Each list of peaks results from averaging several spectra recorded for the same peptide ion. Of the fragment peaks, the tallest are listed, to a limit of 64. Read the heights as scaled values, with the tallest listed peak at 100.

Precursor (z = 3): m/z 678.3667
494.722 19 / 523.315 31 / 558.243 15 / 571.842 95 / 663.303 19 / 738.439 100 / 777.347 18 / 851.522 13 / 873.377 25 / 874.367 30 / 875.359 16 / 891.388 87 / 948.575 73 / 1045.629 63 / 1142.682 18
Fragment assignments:
523.315: y10++
571.842: y11++
663.303: b5+
738.439: y7+
777.347: b6+
851.522: y8+
873.377: b7-H2O+
874.367: b7-NH3+
875.359: b7-NH3+ 13C
891.388: b7+
948.575: y9+
1045.629: y10+
1142.682: y11+
Assignment: FWTIDNNPPPLPVNPAIK (confidence 90%)
Modifications: none
Calculated mass: 2032.0782 Da
Stretches of unproven order: F1-D5, P12-K18

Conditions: Sample: Zea mays. Note that fragmentation was by CID.